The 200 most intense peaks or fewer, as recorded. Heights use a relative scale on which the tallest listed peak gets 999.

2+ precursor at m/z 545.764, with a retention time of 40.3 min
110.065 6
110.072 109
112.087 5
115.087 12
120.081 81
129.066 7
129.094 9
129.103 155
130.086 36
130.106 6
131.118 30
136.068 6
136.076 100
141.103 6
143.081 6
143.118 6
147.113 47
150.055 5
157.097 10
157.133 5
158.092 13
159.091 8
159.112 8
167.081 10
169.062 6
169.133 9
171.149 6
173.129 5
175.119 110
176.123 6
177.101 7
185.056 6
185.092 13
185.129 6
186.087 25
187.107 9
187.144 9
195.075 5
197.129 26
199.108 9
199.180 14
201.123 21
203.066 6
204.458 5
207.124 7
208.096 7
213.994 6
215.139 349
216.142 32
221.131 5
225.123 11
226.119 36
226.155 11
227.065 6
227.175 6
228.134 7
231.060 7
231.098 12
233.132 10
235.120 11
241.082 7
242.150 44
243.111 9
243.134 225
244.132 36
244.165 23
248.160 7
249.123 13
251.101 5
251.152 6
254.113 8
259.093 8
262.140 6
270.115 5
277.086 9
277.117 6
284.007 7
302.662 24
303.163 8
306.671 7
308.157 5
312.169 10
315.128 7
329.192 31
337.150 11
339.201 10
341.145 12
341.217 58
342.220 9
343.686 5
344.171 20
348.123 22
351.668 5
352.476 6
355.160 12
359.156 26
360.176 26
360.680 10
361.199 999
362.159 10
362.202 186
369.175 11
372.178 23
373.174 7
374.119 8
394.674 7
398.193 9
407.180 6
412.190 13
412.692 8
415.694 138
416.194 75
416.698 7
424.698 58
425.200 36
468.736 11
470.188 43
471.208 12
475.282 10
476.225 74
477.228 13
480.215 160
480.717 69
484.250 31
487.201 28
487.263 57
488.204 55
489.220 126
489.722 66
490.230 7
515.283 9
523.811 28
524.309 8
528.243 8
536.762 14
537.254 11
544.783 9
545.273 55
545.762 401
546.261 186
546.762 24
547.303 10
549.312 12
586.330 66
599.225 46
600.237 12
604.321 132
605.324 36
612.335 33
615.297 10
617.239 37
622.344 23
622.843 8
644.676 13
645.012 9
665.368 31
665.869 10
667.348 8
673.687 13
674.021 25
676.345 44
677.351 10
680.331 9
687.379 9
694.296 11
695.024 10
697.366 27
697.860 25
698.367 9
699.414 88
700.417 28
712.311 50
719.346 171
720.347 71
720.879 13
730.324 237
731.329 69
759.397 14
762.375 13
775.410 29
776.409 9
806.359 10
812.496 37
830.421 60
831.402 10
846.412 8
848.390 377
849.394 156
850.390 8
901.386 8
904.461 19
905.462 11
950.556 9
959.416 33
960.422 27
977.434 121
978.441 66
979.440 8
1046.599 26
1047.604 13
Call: LEEDKDWR, very high
Monoisotopic mass: 1089.5091 Da; Bond coverage: 7 of 7; From protein: SUMO-conjugating enzyme UBC9 (UBE2I, P63279); Protein's organism: Homo sapiens; Order not shown by the fragments: none
Ion assignments:
112.09  immonium R-NH3
158.09  y1-NH3
159.09  immonium W
175.12  y1
176.12  y1 isotope
215.14  a2
216.14  a2 isotope
225.12  b2-H2O
231.10  internal EE-CO
241.08  internal EE-H2O
243.13  b2
244.13  internal DK
259.09  internal EE
302.66  y4++
303.16  y4++ isotope
308.16  b5++
344.17  y2-NH3
351.67  y5-NH3++
355.16  internal EDK-H2O
359.16  internal DKD
360.18  y5++
360.68  y5++ isotope
361.20  y2
362.20  y2 isotope
372.18  b3
373.17  internal EDK
374.12  internal EED
415.69  y6-H2O++
416.19  y6-H2O++ isotope
416.70  y6-H2O++ 2nd isotope
424.70  y6++
425.20  y6++ isotope
476.23  y3
477.23  y3 isotope
480.22  y7-H2O++
480.72  y7-H2O++ isotope
487.20  b4
489.22  y7++
489.72  y7++ isotope
536.76  parent-H2O++
537.25  parent-NH3++
545.76  parent++
546.26  parent++ isotope
546.76  parent++ 2nd isotope
604.32  y4
605.32  y4 isotope
615.30  b5
712.31  b6-H2O
719.35  y5
720.35  y5 isotope
730.32  b6
731.33  b6 isotope
848.39  y6
849.39  y6 isotope
850.39  y6 2nd isotope
959.42  y7-H2O
960.42  y7-H2O isotope
977.43  y7
978.44  y7 isotope
979.44  y7 2nd isotope

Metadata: organism=Homo sapiens. Fragmentation type: HCD.